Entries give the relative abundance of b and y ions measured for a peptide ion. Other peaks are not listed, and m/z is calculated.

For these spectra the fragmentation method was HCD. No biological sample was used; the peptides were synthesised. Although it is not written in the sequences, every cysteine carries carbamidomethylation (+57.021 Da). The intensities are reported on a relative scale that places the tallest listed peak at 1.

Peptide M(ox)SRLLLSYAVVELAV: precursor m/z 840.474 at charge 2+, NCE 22
<302.207, 0.04> "y3"
<431.250, 0.05> "y4"
<526.284, 0.14> "b9(2+)"
<575.818, 0.29> "b10(2+)"
<625.352, 0.35> "b11(2+)"
<689.874, 1.00> "b12(2+)"
<723.440, 0.25> "y13(2+)"
<746.416, 0.37> "b13(2+)"
<781.934, 0.29> "b14(2+)"
<1051.560, 0.07> "b9"
<1150.629, 0.15> "b10"
<1249.697, 0.08> "b11"
<1378.740, 0.06> "b12"

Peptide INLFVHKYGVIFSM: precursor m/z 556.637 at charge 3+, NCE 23
<150.058, 1.00> "y1"
<228.134, 0.59> "b2"
<237.090, 0.97> "y2"
<341.218, 0.18> "b3"
<384.159, 0.13> "y3"
<488.287, 0.03> "b4"
<541.279, 0.03> "y9(2+)"
<586.335, 0.12> "b10(2+)"
<587.355, 0.04> "b5"
<590.813, 0.04> "y10(2+)"
<642.877, 0.20> "b11(2+)"
<664.347, 0.11> "y11(2+)"
<716.411, 0.32> "b12(2+)"
<720.889, 0.51> "y12(2+)"
<724.414, 0.04> "b6"
<759.927, 0.39> "b13(2+)"
<777.911, 0.80> "y13(2+)"
<1015.572, 0.03> "b8"
<1081.550, 0.04> "y9"
<1171.662, 0.05> "b10"
<1180.618, 0.02> "y10"

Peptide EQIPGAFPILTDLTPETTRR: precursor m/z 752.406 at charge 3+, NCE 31
<175.119, 0.03> "y1"
<258.108, 0.36> "b2"
<371.193, 0.05> "b3"
<380.209, 0.01> "y6(2+)"
<487.275, 0.02> "y8(2+)"
<533.315, 0.01> "y4"
<595.312, 0.01> "y10(2+)"
<651.854, 0.01> "y11(2+)"
<662.358, 0.01> "y5"
<708.396, 0.01> "y12(2+)"
<743.372, 0.01> "b7"
<756.923, 0.22> "y13(2+)"
<759.411, 0.01> "y6"
<830.457, 0.07> "y14(2+)"
<865.975, 0.04> "y15(2+)"
<894.486, 0.10> "y16(2+)"
<943.013, 1.00> "y17(2+)"
<973.543, 0.04> "y8"
<999.555, 0.07> "y18(2+)"
<1189.617, 0.01> "y10"
<1512.838, 0.01> "y13"

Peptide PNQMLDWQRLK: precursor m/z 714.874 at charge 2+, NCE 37
<147.113, 0.27> "y1"
<212.103, 0.84> "b2"
<260.197, 0.05> "y2"
<340.162, 0.75> "b3"
<416.298, 0.16> "y3"
<471.202, 0.09> "b4"
<544.357, 0.18> "y4"
<666.348, 0.03> "y10(2+)"
<730.436, 1.00> "y5"
<845.463, 0.58> "y6"
<958.547, 0.56> "y7"
<1089.587, 0.56> "y8"
<1169.552, 0.03> "b9"
<1217.646, 0.21> "y9"
<1331.689, 0.23> "y10"

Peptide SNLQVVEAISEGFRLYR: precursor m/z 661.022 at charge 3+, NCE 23
<175.119, 0.05> "y1"
<202.082, 0.39> "b2"
<315.166, 0.23> "b3"
<443.225, 0.10> "b4"
<514.270, 0.06> "y8(2+)"
<542.293, 0.13> "b5"
<570.812, 0.04> "y9(2+)"
<606.330, 0.12> "y10(2+)"
<641.362, 0.05> "b6"
<670.852, 0.32> "y11(2+)"
<720.386, 1.00> "y12(2+)"
<769.920, 0.94> "y13(2+)"
<833.949, 0.69> "y14(2+)"
<841.441, 0.03> "b8"
<890.491, 0.43> "y15(2+)"

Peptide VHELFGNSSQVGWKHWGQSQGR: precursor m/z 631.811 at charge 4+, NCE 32
<175.119, 0.31> "y1"
<237.135, 0.79> "b2"
<240.134, 0.22> "b4(2+)"
<360.199, 0.10> "y3"
<366.177, 0.61> "b3"
<447.231, 0.20> "y4"
<478.228, 0.51> "y8(2+)"
<479.261, 0.39> "b4"
<575.290, 0.17> "y5"
<626.330, 0.29> "b5"
<663.826, 0.62> "y11(2+)"
<683.351, 0.27> "b6"
<713.360, 0.49> "y12(2+)"
<777.390, 0.19> "y13(2+)"
<785.394, 0.19> "b14(2+)"
<797.394, 0.38> "b7"
<818.390, 1.00> "y7"
<820.906, 0.24> "y14(2+)"
<955.449, 0.98> "y8"
<971.458, 0.22> "b9"
<1083.544, 0.28> "y9"

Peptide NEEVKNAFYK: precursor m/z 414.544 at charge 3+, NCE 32
<147.113, 1.00> "y1"
<229.126, 0.05> "y3(2+)"
<244.093, 0.11> "b2"
<264.644, 0.04> "y4(2+)"
<310.176, 0.49> "y2"
<373.135, 0.04> "b3"
<385.713, 0.17> "y6(2+)"
<435.248, 0.15> "y7(2+)"
<457.245, 0.38> "y3"
<528.282, 0.18> "y4"
<564.290, 0.11> "y9(2+)"
<600.299, 0.04> "b5"
<642.325, 0.23> "y5"
<770.420, 0.10> "y6"

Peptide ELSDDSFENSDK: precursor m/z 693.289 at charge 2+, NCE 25
<147.113, 0.05> "y1"
<243.134, 0.36> "b2"
<262.140, 0.09> "y2"
<330.166, 0.04> "b3"
<349.172, 0.16> "y3"
<413.682, 0.01> "y7(2+)"
<445.193, 0.03> "b4"
<463.215, 0.30> "y4"
<471.196, 0.01> "y8(2+)"
<528.709, 0.02> "y9(2+)"
<560.220, 0.02> "b5"
<572.225, 0.18> "y10(2+)"
<592.257, 0.35> "y5"
<628.768, 0.06> "y11(2+)"
<647.252, 0.01> "b6"
<739.326, 0.36> "y6"
<794.320, 0.01> "b7"
<826.358, 0.47> "y7"
<923.363, 0.05> "b8"
<941.385, 0.38> "y8"
<1037.406, 0.01> "b9"
<1056.412, 0.31> "y9"
<1143.444, 1.00> "y10"
<1239.465, 0.01> "b11"
<1256.528, 0.01> "y11"

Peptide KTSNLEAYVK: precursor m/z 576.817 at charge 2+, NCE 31
<147.113, 1.00> "y1"
<230.150, 0.16> "b2"
<246.181, 0.28> "y2"
<480.282, 0.19> "y4"
<609.324, 0.13> "y5"
<673.352, 0.18> "b6"
<722.408, 0.14> "y6"
<744.389, 0.23> "b7"
<836.451, 0.10> "y7"
<907.452, 0.38> "b8"
<923.483, 0.55> "y8"
<1006.520, 0.38> "b9"
<1024.531, 0.65> "y9"

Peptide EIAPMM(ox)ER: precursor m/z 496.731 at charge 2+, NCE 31
<175.119, 0.07> "y1"
<243.134, 0.18> "b2"
<291.622, 0.01> "y4(2+)"
<304.162, 0.03> "y2"
<314.171, 0.02> "b3"
<340.149, 1.00> "y5(2+)"
<375.667, 0.16> "y6(2+)"
<451.197, 0.10> "y3"
<582.237, 0.19> "y4"
<679.290, 0.66> "y5"
<750.327, 0.33> "y6"
<863.411, 0.01> "y7"